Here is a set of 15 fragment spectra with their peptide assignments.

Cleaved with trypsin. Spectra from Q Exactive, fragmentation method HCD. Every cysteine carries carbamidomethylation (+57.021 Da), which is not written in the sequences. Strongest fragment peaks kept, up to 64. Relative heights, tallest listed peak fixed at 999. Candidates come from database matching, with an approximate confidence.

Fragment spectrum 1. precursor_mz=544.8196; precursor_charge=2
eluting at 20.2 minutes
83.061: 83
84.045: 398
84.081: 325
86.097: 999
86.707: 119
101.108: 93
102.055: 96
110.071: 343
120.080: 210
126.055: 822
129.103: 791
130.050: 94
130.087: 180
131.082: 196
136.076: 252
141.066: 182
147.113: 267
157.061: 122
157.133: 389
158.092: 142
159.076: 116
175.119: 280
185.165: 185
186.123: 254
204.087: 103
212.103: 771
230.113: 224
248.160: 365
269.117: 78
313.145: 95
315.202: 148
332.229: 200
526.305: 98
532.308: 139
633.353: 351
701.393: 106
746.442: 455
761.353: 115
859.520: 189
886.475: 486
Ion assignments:
| m/z | ion |
|---|---|
| 147.113 | y1 |
| 332.229 | y3 |
| 532.308 | y5 |
| 633.353 | y6 |
| 746.442 | y7 |
| 859.520 | y8 |
| 159.076 | b2 |
| 230.113 | b3 |
| 129.103 | y1-H2O |
| 130.087 | y1-NH3 |
| 315.202 | y3-NH3 |
| 141.066 | b2-H2O |
| 212.103 | b3-H2O |
| 131.082 | a2 |
| 186.123 | int GK |
| 84.045 | imm. E-H2O |
| 84.081 | imm. K-NH3 |
| 86.097 | imm. L/I |
| 101.108 | imm. K |
| 102.055 | imm. E |
Candidates:
#1 ASAILTAEGKK - firm, 99%
Molecular formula: C47H85N13O16; Theoretical neutral mass: 1087.6237 Da; Backbone bonds with an ion: 7 of 10; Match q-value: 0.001

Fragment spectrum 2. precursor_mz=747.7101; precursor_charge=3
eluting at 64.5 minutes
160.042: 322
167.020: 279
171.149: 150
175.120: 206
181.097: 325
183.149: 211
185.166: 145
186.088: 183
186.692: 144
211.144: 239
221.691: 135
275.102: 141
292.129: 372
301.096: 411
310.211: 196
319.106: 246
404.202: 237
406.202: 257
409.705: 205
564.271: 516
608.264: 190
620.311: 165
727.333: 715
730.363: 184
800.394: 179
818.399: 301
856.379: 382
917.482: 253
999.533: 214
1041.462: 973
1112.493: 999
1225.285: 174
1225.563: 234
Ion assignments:
| m/z | ion |
|---|---|
| 175.120 | y1 |
| 406.202 | y4 |
| 564.271 | y6 |
| 727.333 | y7 |
| 856.379 | y8 |
| 1041.462 | y10 |
| 1112.493 | y11 |
| 1225.563 | y12 |
| 292.129 | b2 |
| 608.264 | b6 |
| 818.399 | b8 |
| 917.482 | b9 |
| 275.102 | b2-NH3 |
| 800.394 | b8-H2O |
| 183.149 | int PL-CO |
| 186.088 | int GQ |
| 211.144 | int PL |
| 310.211 | int PLV |
Candidates:
#1 YQASGTPLVVIAGQEYGTGSSR - firm, 99%
Molecular formula: C97H153N27O34; Theoretical neutral mass: 2240.1073 Da; Backbone bonds with an ion: 12 of 21; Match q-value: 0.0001

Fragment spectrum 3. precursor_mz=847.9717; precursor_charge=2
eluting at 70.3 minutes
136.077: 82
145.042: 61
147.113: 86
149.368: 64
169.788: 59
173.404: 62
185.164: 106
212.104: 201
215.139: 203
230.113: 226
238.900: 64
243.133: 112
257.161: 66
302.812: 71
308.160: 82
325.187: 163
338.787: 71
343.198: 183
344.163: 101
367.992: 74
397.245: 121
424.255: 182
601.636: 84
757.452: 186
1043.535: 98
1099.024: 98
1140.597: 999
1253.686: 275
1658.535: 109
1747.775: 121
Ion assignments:
| m/z | ion |
|---|---|
| 757.452 | y7 |
| 1043.535 | y10 |
| 1140.597 | y11 |
| 1253.686 | y12 |
| 230.113 | b2 |
| 343.198 | b3 |
| 212.104 | b2-H2O |
| 325.187 | b3-H2O |
| 424.255 | b4-H2O |
| 215.139 | int TL |
Candidates:
#1 QTLVLPNGDILVAEGR - good, 90%
Molecular formula: C74H127N21O24; Theoretical neutral mass: 1693.9363 Da; Backbone bonds with an ion: 6 of 15; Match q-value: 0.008

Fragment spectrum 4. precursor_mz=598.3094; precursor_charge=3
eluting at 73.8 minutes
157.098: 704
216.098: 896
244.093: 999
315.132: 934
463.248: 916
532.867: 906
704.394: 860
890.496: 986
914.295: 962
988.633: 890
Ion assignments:
| m/z | ion |
|---|---|
| 463.248 | y5 |
| 704.394 | y7 |
| 890.496 | y9 |
| 244.093 | b2 |
| 315.132 | b3 |
| 216.098 | a2 |
Candidates:
#1 NEAISQLM[Oxidation]SVIQGATSK - good, 90%
Molecular formula: C74H129N21O28S; Theoretical neutral mass: 1791.9037 Da; Backbone bonds with an ion: 5 of 16; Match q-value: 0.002

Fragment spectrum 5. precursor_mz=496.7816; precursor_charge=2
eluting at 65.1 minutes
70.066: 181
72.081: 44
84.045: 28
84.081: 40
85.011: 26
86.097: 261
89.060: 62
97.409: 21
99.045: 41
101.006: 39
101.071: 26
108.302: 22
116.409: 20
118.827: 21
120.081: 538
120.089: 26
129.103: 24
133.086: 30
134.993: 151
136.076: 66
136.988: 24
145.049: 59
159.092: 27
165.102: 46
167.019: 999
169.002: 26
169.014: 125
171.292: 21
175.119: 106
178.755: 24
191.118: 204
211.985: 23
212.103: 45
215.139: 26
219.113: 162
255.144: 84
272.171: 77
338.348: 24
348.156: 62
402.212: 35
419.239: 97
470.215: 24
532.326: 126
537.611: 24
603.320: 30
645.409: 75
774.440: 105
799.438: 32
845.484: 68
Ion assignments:
| m/z | ion |
|---|---|
| 175.119 | y1 |
| 272.171 | y2 |
| 419.239 | y3 |
| 532.326 | y4 |
| 645.409 | y5 |
| 774.440 | y6 |
| 845.484 | y7 |
| 219.113 | b2 |
| 348.156 | b3 |
| 255.144 | y2-NH3 |
| 402.212 | y3-NH3 |
| 191.118 | a2 |
| 70.066 | imm. P |
| 84.045 | imm. E-H2O |
| 86.097 | imm. L/I |
| 120.081 | imm. F |
Candidates:
#1 FAELIFPR - firm, 99%
Molecular formula: C49H73N11O11; Theoretical neutral mass: 991.5491 Da; Backbone bonds with an ion: 7 of 7; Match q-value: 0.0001

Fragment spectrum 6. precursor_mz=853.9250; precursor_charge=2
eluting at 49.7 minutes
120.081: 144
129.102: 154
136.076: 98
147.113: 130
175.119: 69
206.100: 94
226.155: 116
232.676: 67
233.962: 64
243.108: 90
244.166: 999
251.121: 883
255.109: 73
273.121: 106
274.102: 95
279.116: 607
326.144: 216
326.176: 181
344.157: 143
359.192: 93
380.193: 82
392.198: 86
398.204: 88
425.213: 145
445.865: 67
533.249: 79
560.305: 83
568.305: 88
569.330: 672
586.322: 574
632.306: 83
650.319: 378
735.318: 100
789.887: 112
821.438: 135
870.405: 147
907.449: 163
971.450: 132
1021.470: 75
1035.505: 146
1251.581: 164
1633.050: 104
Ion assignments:
| m/z | ion |
|---|---|
| 147.113 | y1 |
| 244.166 | y2 |
| 359.192 | y3 |
| 569.330 | y5 |
| 243.108 | b3 |
| 344.157 | b4 |
| 129.102 | y1-H2O |
| 226.155 | y2-H2O |
| 326.144 | b4-H2O |
| 425.213 | b5-H2O |
| 735.318 | b7-H2O |
| 255.109 | int GNT-H2O |
| 273.121 | int GNT |
| 136.076 | imm. Y |
Candidates:
#1 AGNTVYM[Oxidation]SGQIPLDPK - good, 90%
Molecular formula: C74H119N19O25S; Theoretical neutral mass: 1705.8345 Da; Backbone bonds with an ion: 6 of 15; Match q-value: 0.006

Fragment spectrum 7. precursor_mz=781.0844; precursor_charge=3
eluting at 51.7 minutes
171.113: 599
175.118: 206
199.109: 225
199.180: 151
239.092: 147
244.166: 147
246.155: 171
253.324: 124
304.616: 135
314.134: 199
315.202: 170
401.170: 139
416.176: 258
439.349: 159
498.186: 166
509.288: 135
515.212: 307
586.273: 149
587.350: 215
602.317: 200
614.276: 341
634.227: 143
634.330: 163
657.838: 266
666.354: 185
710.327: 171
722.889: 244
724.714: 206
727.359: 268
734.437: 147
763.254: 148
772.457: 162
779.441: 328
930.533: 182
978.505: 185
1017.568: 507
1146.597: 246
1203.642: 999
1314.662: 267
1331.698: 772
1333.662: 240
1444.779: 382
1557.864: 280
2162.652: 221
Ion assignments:
| m/z | ion |
|---|---|
| 175.118 | y1 |
| 246.155 | y2 |
| 587.350 | y5 |
| 772.457 | y7 |
| 930.533 | y9 |
| 1017.568 | y10 |
| 509.288 | y10²⁺ |
| 1146.597 | y11 |
| 1203.642 | y12 |
| 602.317 | y12²⁺ |
| 1331.698 | y13 |
| 666.354 | y13²⁺ |
| 1444.779 | y14 |
| 722.889 | y14²⁺ |
| 1557.864 | y15 |
| 779.441 | y15²⁺ |
| 171.113 | b2 |
| 1314.662 | y13-NH3 |
| 657.838 | y13-NH3²⁺ |
| 978.505 | y19-NH3²⁺ |
| 199.109 | int PT |
| 314.134 | int PTD |
| 416.176 | int DSNV |
| 515.212 | int PTDSN |
| 614.276 | int PTDSNV |
Candidates:
#1 VAPTDSNVLIQGESGTGKELVAR - firm, 99%
Molecular formula: C99H169N29O36; Theoretical neutral mass: 2340.2285 Da; Backbone bonds with an ion: 12 of 22; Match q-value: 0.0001

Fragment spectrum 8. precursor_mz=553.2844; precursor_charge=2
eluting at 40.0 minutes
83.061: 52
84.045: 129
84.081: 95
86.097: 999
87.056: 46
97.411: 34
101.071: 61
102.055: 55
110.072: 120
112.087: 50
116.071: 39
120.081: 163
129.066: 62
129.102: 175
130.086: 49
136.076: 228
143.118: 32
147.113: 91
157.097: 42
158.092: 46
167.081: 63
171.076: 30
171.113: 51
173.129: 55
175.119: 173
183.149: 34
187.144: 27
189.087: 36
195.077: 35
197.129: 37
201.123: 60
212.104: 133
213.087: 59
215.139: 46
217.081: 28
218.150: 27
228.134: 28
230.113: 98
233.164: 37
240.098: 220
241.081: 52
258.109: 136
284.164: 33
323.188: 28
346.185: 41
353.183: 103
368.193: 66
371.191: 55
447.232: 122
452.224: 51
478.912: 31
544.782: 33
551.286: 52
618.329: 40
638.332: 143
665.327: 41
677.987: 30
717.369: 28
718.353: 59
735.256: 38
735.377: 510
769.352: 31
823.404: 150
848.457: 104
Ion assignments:
| m/z | ion |
|---|---|
| 175.119 | y1 |
| 452.224 | y3 |
| 551.286 | y4 |
| 638.332 | y5 |
| 735.377 | y6 |
| 368.193 | y6²⁺ |
| 848.457 | y7 |
| 258.109 | b2 |
| 371.191 | b3 |
| 158.092 | y1-NH3 |
| 717.369 | y6-H2O |
| 718.353 | y6-NH3 |
| 240.098 | b2-H2O |
| 241.081 | b2-NH3 |
| 353.183 | b3-H2O |
| 101.071 | a1 |
| 230.113 | a2 |
| 544.782 | precursor-NH3²⁺ |
| 84.045 | imm. E-H2O |
| 86.097 | imm. L/I |
| 87.056 | imm. N |
| 102.055 | imm. E |
| 112.087 | imm. R-NH3 |
| 136.076 | imm. Y |
Candidates:
#1 QELPSVNYR - firm, 99%
Molecular formula: C48H76N14O16; Theoretical neutral mass: 1104.5564 Da; Backbone bonds with an ion: 6 of 8; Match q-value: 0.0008

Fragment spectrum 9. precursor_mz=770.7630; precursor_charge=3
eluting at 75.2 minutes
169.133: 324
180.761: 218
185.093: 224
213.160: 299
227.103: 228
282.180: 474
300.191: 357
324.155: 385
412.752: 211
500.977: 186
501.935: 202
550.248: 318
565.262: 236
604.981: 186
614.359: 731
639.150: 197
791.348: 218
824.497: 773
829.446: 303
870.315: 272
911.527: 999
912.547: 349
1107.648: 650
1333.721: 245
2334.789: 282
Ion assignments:
| m/z | ion |
|---|---|
| 614.359 | y5 |
| 824.497 | y7 |
| 412.752 | y7²⁺ |
| 911.527 | y8 |
| 1107.648 | y10 |
| 213.160 | b2 |
| 300.191 | b3 |
| 282.180 | b3-H2O |
| 185.093 | int SP |
| 227.103 | int PE |
| 324.155 | int PPE |
| 550.248 | int PPEPE |
| 565.262 | int PGSPPE |
Candidates:
#1 VLSLPGSPPEPEPVSPLPTQLR - good, 90%
Molecular formula: C105H172N26O32; Theoretical neutral mass: 2309.2631 Da; Backbone bonds with an ion: 6 of 21; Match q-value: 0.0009

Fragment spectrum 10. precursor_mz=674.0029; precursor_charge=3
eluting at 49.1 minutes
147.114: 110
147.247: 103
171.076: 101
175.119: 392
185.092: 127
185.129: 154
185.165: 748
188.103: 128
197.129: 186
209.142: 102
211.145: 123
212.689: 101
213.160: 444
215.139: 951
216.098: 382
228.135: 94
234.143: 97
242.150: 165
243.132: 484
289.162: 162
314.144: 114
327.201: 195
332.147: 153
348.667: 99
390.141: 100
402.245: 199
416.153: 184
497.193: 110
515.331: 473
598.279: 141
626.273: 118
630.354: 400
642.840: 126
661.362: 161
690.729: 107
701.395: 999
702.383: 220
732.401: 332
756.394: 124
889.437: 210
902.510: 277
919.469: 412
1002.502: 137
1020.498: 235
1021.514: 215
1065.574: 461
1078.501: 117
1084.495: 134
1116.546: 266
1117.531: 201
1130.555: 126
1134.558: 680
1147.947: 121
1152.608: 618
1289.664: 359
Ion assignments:
| m/z | ion |
|---|---|
| 175.119 | y1 |
| 661.362 | y6 |
| 732.401 | y7 |
| 902.510 | y9 |
| 1065.574 | y10 |
| 1152.608 | y11 |
| 1289.664 | y12 |
| 889.437 | y18²⁺ |
| 243.132 | b2 |
| 215.139 | a2 |
| 242.150 | int GLA |
Candidates:
#1 LESGGGMVHSYGLASSQLAR - good, 90%
Molecular formula: C85H138N26O29S; Theoretical neutral mass: 2018.9844 Da; Backbone bonds with an ion: 8 of 19; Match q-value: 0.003

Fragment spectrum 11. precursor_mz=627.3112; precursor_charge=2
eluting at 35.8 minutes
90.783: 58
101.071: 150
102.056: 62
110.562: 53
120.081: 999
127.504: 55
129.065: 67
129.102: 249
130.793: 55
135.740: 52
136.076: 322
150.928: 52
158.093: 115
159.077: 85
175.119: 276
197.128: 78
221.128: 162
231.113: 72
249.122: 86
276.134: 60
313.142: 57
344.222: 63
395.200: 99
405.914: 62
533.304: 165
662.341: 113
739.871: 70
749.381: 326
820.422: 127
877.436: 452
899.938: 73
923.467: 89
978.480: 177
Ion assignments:
| m/z | ion |
|---|---|
| 175.119 | y1 |
| 533.304 | y5 |
| 662.341 | y6 |
| 749.381 | y7 |
| 820.422 | y8 |
| 877.436 | y9 |
| 978.480 | y10 |
| 129.065 | b2 |
| 276.134 | b3 |
| 158.093 | y1-NH3 |
| 101.071 | a2 |
| 159.077 | int TG |
| 221.128 | int FT-CO |
| 231.113 | int FT-H2O |
| 249.122 | int FT |
| 102.056 | imm. E |
| 120.081 | imm. F |
Candidates:
#1 GAFTGASESTLGR - firm, 99%
Molecular formula: C52H84N16O20; Theoretical neutral mass: 1252.6048 Da; Backbone bonds with an ion: 8 of 12; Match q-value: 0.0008

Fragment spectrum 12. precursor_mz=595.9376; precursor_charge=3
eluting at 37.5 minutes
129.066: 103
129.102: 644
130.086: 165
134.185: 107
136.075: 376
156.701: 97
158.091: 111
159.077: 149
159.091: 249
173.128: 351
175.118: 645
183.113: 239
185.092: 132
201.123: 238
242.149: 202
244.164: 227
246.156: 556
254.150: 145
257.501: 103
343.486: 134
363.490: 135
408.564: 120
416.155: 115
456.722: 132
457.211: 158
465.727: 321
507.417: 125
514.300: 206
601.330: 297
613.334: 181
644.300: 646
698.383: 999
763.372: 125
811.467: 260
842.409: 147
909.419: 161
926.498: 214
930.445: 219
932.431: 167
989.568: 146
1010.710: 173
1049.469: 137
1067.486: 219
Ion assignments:
| m/z | ion |
|---|---|
| 175.118 | y1 |
| 246.156 | y2 |
| 644.300 | y6 |
| 909.419 | y9 |
| 1067.486 | y11 |
| 201.123 | b2 |
| 158.091 | y1-NH3 |
| 1049.469 | y11-H2O |
| 183.113 | b2-H2O |
| 254.150 | b3-H2O |
| 173.128 | a2 |
| 244.164 | a3 |
| 159.091 | imm. W |
Candidates:
#1 LSANWM[Oxidation]SAAGHPGEDAR - good, 90%
Molecular formula: C74H112N24O26S; Theoretical neutral mass: 1784.7900 Da; Backbone bonds with an ion: 6 of 16; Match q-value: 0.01

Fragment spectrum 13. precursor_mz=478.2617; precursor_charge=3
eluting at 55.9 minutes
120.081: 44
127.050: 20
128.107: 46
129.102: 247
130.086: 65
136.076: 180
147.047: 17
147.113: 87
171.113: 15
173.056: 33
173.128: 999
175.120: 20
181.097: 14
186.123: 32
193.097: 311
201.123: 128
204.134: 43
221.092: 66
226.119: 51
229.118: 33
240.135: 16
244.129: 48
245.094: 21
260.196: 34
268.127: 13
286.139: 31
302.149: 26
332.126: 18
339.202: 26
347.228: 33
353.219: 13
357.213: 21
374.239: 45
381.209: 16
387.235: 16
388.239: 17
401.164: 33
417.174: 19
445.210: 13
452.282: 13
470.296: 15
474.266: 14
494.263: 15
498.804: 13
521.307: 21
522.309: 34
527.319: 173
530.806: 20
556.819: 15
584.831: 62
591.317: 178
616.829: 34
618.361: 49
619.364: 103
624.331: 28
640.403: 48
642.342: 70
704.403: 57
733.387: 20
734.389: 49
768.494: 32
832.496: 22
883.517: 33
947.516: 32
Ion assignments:
| m/z | ion |
|---|---|
| 147.113 | y1 |
| 260.196 | y2 |
| 347.228 | y3 |
| 494.263 | y4 |
| 591.317 | y5 |
| 704.403 | y6 |
| 832.496 | y7 |
| 947.516 | y8 |
| 474.266 | y8²⁺ |
| 530.806 | y9²⁺ |
| 616.829 | y11²⁺ |
| 201.123 | b2 |
| 129.102 | y1-H2O |
| 130.086 | y1-NH3 |
| 527.319 | y5-CH4SO |
| 640.403 | y6-CH4SO |
| 768.494 | y7-CH4SO |
| 883.517 | y8-CH4SO |
| 498.804 | y9-CH4SO²⁺ |
| 584.831 | y11-CH4SO²⁺ |
| 240.135 | b3-H2O |
| 173.128 | a2 |
| 171.113 | int LG |
| 173.056 | int GD |
| 229.118 | int DL |
| 244.129 | int DK |
| 245.094 | int PM[Oxidation] |
| 286.139 | int LGD |
| 332.126 | int PM[Oxidation]S |
| 357.213 | int LDK |
| 401.164 | int GDLD |
| 445.210 | int LPM[Oxidation]S |
| 470.296 | int LDKL |
Candidates:
#1 SLGDLDKLPM[Oxidation]SLK - firm, 99%
Molecular formula: C62H109N15O21S; Theoretical neutral mass: 1431.7643 Da; Backbone bonds with an ion: 10 of 12; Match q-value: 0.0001

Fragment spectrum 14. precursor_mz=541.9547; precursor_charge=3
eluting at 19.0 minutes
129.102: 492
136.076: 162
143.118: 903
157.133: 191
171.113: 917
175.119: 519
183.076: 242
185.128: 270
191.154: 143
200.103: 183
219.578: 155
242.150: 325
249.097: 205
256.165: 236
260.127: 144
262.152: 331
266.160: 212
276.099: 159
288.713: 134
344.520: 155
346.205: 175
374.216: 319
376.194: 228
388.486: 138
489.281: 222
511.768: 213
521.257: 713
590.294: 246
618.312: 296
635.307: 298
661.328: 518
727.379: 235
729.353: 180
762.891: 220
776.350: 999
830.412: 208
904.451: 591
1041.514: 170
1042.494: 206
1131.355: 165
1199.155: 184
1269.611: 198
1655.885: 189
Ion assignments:
| m/z | ion |
|---|---|
| 175.119 | y1 |
| 374.216 | y3 |
| 590.294 | y5 |
| 661.328 | y6 |
| 776.350 | y7 |
| 904.451 | y8 |
| 1041.514 | y9 |
| 521.257 | y9²⁺ |
| 1269.611 | y11 |
| 635.307 | y11²⁺ |
| 727.379 | y13²⁺ |
| 762.891 | y14²⁺ |
| 171.113 | b2 |
| 242.150 | b3 |
| 143.118 | a2 |
| 157.133 | int AI-CO |
| 185.128 | int AI |
| 200.103 | int AQ |
| 256.165 | int AAI |
| 266.160 | int HK |
Candidates:
#1 VAAIVEHKDASEAQR - firm, 99%
Molecular formula: C68H114N22O24; Theoretical neutral mass: 1622.8376 Da; Backbone bonds with an ion: 11 of 14; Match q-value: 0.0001

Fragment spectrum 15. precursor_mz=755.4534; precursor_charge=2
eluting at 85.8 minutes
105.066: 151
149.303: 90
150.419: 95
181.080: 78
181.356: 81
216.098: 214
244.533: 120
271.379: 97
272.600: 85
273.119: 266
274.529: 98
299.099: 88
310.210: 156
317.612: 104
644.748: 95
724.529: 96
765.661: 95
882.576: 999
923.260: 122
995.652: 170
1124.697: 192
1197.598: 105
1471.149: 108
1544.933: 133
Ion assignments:
| m/z | ion |
|---|---|
| 882.576 | y8 |
| 995.652 | y9 |
| 1124.697 | y10 |
| 216.098 | b2 |
| 273.119 | b3 |
| 310.210 | int IPV |
Candidates:
#1 SQGLEIPVLILTAR - good, 90%
Molecular formula: C68H120N18O20; Theoretical neutral mass: 1508.8926 Da; Backbone bonds with an ion: 5 of 13; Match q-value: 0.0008